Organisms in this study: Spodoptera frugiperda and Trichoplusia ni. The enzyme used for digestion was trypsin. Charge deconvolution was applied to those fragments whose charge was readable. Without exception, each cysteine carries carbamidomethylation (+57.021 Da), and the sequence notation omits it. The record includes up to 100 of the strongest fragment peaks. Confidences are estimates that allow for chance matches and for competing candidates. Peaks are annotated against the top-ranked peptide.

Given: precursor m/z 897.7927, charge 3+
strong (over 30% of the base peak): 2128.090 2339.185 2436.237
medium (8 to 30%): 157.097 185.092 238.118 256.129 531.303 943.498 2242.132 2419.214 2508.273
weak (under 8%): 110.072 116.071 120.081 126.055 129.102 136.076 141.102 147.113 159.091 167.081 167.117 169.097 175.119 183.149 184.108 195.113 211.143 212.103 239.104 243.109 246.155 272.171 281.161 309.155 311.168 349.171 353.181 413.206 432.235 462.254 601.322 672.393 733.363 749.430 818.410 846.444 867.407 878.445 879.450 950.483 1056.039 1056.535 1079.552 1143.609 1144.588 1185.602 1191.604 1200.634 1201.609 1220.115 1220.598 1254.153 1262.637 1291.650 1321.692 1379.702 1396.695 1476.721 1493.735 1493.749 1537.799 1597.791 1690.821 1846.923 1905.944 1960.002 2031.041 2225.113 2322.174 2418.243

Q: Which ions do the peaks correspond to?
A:
| m/z | ion |
|---|---|
| 136.076 | Imm-Y |
| 141.102 | int PA-CO |
| 157.097 | a2+ |
| 159.091 | Imm-W |
| 167.081 | b2-H2O+ |
| 167.117 | int PP-CO |
| 169.097 | int PA |
| 175.119 | y1+ |
| 183.149 | int PI-CO |
| 184.108 | int PN-CO |
| 185.092 | b2+ |
| 195.113 | int PP |
| 211.143 | int PI |
| 212.103 | int PN |
| 238.118 | b3-H2O+ |
| 246.155 | y2+ |
| 256.129 | b3+ |
| 309.155 | int PPN |
| 353.181 | b4+ |
| 413.206 | int PISD |
| 432.235 | y3+ |
| 531.303 | y4+ |
| 733.363 | y6+ |
| 846.444 | y7+ |
| 943.498 | y8+ |
| 1056.039 | y19-NH3++ |
| 1056.535 | y19-NH3++ isotope |
| 1690.821 | y15+ |
| 1846.923 | y16+ |
| 1960.002 | y17+ |
| 2031.041 | y18+ |
| 2128.090 | y19+ |
| 2225.113 | y20-NH3+ |
| 2242.132 | y20+ |
| 2322.174 | y21-NH3+ |
| 2339.185 | y21+ |
| 2418.243 | y22-H2O+ |
| 2419.214 | y22-NH3+ |
| 2436.237 | y22+ |

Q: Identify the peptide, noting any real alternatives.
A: SPAPPNPALRPTYQGSNPISDVWAR (prob. 99%)

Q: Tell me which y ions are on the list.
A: y1, y2, y3, y4, y6, y7, y8, y15, y16, y17, y18, y19, y20, y21 and y22.